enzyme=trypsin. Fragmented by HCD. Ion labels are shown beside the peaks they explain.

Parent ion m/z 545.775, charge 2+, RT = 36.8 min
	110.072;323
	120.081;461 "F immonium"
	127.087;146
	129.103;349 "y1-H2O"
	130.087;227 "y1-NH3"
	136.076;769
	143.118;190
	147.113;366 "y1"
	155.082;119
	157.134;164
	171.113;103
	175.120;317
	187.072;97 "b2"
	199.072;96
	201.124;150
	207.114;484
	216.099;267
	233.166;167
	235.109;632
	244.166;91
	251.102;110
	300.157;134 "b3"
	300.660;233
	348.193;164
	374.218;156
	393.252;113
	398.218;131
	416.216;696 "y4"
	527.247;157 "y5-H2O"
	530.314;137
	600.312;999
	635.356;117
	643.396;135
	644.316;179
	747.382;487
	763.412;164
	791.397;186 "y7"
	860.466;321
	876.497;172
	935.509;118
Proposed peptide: ADLFVEPGDK [fairly confident, 95%] or ADIFVEPGDK [doubtful, 5%]
These differ only by I and L, which have the same mass.
Modifications: none
Chemical formula: C49H75N11O17
Observed mass: 1089.535 Da